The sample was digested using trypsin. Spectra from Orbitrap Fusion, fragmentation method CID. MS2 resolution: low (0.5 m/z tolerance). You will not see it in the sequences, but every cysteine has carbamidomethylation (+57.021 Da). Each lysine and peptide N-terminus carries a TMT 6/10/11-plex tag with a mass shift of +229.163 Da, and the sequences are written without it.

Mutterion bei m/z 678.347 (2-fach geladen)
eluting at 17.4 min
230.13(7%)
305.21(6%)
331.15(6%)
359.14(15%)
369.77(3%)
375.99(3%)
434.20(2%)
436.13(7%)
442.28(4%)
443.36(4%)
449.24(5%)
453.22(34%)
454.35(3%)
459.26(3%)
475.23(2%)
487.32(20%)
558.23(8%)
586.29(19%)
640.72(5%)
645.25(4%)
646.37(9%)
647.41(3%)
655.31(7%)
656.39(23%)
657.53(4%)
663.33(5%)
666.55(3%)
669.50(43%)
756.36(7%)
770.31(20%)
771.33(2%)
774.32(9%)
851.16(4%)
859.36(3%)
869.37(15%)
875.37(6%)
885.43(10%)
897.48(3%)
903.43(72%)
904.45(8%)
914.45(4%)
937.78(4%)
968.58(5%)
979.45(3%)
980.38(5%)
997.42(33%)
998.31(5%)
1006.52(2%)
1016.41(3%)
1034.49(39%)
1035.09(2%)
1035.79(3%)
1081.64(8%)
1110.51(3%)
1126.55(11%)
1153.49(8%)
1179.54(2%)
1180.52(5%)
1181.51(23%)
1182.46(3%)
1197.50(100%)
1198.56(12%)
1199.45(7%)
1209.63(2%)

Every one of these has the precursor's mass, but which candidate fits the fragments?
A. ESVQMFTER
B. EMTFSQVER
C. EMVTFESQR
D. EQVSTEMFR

D
The matched b and y ions number 3 for A, 4 for B, 5 for C and 11 for D.

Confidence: confident
Peak annotations: 453.22: y3; 770.31: y6; 869.37: y7; 997.42: y8; 359.14: b1; 487.32: b2; 586.29: b3; 774.32: b5; 903.43: b6; 1034.49: b7; 1181.51: b8; 305.21: y2-NH3; 436.13: y3-NH3; 979.45: y8-H2O; 980.38: y8-NH3; 655.31: b4-H2O; 656.39: b4-NH3; 756.36: b5-H2O; 885.43: b6-H2O; 1016.41: b7-H2O; 331.15: a1; 459.26: a2; 558.23: a3; 875.37: a6; 1153.49: a8; 669.50: parent-H2O^2+; 454.35: y3 isotope; 657.53: b4-NH3 isotope; 771.33: y6 isotope; 904.45: b6 isotope; 998.31: y8 isotope; 1182.46: b8 isotope